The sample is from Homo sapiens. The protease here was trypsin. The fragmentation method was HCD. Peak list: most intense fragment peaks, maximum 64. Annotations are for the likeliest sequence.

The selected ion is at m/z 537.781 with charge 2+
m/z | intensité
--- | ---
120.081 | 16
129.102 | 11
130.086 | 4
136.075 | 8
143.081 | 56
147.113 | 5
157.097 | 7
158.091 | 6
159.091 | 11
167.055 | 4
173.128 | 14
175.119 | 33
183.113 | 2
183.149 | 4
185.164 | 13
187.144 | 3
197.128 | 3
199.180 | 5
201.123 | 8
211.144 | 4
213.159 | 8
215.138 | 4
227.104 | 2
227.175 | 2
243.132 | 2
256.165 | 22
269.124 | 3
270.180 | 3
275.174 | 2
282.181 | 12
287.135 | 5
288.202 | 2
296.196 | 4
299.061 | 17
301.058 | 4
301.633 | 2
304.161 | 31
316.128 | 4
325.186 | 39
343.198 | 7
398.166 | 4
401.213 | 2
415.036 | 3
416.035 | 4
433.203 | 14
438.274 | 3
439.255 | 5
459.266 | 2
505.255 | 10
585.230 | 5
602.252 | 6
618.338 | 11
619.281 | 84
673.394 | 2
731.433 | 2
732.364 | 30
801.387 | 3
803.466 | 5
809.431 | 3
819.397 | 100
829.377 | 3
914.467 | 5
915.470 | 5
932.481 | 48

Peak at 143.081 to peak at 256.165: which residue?
With a residue mass of 113.084, leucine or isoleucine (L/I) matches the gap of 113.084.

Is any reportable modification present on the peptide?
Yes. Modification entry: carbamylation on the N-terminus.

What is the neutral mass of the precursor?
1073.547 Da, obtained as 2 × (m/z − 1.00728).

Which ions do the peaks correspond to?
b1 143.081; y1-NH3 158.091; immonium W 159.091; int(LS-CO) 173.128; y1 175.119; int(LS-H2O) 183.113; int(LS) 201.123; b2 256.165; y2-NH3 287.135; y4-NH3(2+) 301.633; y2 304.161; int(WE) 316.128; b3-H2O 325.186; b3 343.198; y3 433.203; b4-H2O 438.274; y4-NH3 602.252; y4 619.281; y5 732.364; y6-H2O 801.387; y6 819.397; y7-H2O 914.467; y7-H2O iso1 915.470; y7 932.481

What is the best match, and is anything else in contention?
(carb)-VLSIWEER [confident, 99%]

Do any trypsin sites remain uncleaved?
Count: 0.

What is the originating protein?
Regulation of nuclear pre-mRNA domain-containing protein 1A (RPRD1A, Q96P16), residues 107 to 114.

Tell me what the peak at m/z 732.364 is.
Ion y5 is the peak at m/z 732.364: the last 5 residues (IWEER), charge 1+.